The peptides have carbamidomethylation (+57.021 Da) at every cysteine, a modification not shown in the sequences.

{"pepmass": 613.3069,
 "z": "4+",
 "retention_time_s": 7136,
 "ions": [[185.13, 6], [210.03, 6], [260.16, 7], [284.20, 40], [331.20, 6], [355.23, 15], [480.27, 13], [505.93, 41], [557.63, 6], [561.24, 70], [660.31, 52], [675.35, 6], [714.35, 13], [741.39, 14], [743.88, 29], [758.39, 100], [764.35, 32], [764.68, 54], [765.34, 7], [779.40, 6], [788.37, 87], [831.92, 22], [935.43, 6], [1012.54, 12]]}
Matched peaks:
505.93	y(14)^3+
561.24	b(5)
660.31	b(6)
741.39	y(7)
758.39	y(14)^2+
788.37	b(7)
831.92	y(15)^2+
935.43	b(8)
1012.54	y(10)
Matches:
1. SRGMEVQFPYDKASIGHEGTLK, probability 0.90
Modified residues: none
Chemical formula: C107H168N30O34S
Calculated monoisotopic mass: 2449.2060 Da
Error: -3.1 ppm
Share of listed intensity explained: 62%
Protein match: Leucine--tRNA ligase (leuS, Q88DN1)
Protein positions: 227-248
Stretches of unproven order: S1-E5, P9-K12, A13-I15, G16-K22

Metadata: This sample is of Pseudomonas putida KT2440 origin. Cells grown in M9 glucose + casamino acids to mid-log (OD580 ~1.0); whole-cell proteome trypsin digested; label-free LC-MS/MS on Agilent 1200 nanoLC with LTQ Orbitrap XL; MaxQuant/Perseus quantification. Conditions of this sample: strain: PaW85 (KT2440 isogenic); material: whole cells; genotype: truA deletion; medium: M9 glucose + casamino acids; time: mid-log phase. Peptides were produced with trypsin as the protease. The experiment used LTQ Orbitrap XL as its mass spectrometer.